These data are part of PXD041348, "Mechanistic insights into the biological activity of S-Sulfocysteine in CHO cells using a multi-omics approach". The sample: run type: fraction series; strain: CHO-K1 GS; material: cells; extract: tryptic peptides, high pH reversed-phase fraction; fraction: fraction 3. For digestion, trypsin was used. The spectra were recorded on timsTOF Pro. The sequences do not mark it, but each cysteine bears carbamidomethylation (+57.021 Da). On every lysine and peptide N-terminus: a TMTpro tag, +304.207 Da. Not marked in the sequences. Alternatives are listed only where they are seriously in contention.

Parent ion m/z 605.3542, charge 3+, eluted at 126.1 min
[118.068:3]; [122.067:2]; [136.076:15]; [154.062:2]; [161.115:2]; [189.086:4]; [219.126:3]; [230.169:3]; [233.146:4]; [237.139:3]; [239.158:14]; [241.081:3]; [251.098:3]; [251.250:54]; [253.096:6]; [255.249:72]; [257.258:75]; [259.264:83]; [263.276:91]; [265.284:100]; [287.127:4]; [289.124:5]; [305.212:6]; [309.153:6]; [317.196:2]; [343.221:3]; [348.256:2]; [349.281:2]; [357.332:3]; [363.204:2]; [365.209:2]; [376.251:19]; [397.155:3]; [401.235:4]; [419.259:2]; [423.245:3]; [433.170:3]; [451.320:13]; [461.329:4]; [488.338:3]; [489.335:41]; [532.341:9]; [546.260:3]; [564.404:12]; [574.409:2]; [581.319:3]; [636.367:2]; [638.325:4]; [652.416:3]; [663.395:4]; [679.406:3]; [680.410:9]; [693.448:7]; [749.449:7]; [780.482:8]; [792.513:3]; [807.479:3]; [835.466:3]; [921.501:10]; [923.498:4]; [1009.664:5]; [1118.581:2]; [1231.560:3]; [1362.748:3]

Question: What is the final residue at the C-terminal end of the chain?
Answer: Lysine (K).

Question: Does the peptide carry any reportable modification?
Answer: No.

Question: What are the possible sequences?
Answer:
1. ALPYGDISELK (0.99)

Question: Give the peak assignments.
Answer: 136.076 [imm(Y)] | 305.212 [tag ion] | 348.256 [a1] | 376.251 [b1] | 451.320 [y1] | 489.335 [b2] | 564.404 [y2] | 693.448 [y3] | 749.449 [b4] | 780.482 [y4] | 921.501 [b6]

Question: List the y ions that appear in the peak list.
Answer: y1, y2, y3 and y4.